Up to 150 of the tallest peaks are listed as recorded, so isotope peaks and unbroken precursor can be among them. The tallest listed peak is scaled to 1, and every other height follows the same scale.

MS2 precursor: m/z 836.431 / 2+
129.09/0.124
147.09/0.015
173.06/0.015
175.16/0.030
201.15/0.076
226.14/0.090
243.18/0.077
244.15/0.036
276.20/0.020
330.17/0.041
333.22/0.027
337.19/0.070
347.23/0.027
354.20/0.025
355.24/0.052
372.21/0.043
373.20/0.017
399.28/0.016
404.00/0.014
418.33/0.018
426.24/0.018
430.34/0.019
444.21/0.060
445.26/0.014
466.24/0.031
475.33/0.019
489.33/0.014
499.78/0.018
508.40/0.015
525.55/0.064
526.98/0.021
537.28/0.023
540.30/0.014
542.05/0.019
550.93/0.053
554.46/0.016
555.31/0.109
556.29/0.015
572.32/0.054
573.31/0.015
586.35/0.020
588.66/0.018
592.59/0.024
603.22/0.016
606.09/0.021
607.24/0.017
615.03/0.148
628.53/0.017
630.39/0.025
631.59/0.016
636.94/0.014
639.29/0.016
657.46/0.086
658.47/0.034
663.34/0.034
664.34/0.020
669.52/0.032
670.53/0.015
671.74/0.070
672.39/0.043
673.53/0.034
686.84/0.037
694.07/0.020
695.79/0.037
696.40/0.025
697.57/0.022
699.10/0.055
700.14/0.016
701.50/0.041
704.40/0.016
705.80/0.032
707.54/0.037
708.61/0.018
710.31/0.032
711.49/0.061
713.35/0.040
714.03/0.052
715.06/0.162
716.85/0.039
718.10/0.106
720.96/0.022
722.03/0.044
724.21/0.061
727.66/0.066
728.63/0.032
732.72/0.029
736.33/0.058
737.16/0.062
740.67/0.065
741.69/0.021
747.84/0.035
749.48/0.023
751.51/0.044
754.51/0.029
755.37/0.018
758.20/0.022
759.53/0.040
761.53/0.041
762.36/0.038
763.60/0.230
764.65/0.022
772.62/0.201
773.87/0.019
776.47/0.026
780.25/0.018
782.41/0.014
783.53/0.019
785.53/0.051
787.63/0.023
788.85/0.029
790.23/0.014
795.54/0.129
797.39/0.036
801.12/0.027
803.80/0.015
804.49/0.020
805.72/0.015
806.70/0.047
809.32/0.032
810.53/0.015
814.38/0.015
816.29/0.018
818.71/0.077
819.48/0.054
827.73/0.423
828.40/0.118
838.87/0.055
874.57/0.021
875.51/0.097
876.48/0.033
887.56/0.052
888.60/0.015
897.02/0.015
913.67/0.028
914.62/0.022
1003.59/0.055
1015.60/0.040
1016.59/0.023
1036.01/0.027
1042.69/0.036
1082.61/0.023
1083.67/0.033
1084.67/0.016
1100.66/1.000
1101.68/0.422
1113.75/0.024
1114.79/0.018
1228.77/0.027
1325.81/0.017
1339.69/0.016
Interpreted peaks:
ion	m/z
y2 +EK	276.20
y3 +A	347.23
y7	657.46
y8 +K	785.53
y9 +K	913.67
y10 +E	1042.69
y11 +A	1113.75
y14++ +GEE	715.06
y15++ +D	772.62
b6	630.39
b9 +EKK	1015.60
y1-H2O	129.09
y3-NH3	330.17
b2-H2O	226.14
b15++ or y15-H2O++	763.60
precursor-H2O++	827.73
precursor-NH3++	828.40
y7 isotope	658.47
b9 isotope	1016.59
y11 isotope	1114.79
Call: KDGEEAEKKPAAAAEK, 99%
PTMs: none; Molecular formula: C70H118N20O27; Monoisotopic mass: 1670.8475 Da; Share of listed intensity explained: 24%; Protein: Uncharacterized protein (TGME49_248740, S8G0I2); Observed mass: 1670.847 Da; Order not shown by the fragments: G3-E5, P10-A13, E15-K16

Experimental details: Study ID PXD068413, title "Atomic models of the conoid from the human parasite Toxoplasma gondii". The sample was prepared from Toxoplasma gondii. Protein cleavage by trypsin. These spectra were measured on Orbitrap Eclipse. Fragment masses are of low resolution, good to about 0.5 m/z.